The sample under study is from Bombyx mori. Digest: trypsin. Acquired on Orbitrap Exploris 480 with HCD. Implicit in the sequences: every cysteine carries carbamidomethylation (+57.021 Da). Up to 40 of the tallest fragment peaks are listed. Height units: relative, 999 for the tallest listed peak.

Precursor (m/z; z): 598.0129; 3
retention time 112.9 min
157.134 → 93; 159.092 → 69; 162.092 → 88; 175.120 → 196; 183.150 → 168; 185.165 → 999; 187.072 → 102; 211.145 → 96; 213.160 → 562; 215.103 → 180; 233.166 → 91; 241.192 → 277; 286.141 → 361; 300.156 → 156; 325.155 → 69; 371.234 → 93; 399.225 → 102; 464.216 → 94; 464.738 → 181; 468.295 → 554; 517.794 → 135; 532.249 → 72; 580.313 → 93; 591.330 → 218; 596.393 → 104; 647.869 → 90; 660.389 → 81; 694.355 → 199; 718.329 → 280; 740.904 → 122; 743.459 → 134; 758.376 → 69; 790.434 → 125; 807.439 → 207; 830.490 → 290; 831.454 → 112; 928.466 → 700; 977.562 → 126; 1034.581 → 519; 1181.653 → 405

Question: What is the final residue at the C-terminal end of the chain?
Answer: Arginine (R)

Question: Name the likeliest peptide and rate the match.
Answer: VLVDALFGFSFKPPVR
How sure: 0.99

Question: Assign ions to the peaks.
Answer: 175.12 is y1, 185.17 is a2, 187.07 is int. DA, 213.16 is b2, 215.10 is int. VD, 286.14 is int. VDA, 300.16 is int. DAL, 399.23 is int. LVDA, 468.30 is y4, 517.79 is y9++, 591.33 is y10++, 596.39 is y5, 647.87 is y11++, 740.90 is y13++, 743.46 is y6, 790.43 is y14++, 830.49 is y7, 977.56 is y8, 1034.58 is y9, 1181.65 is y10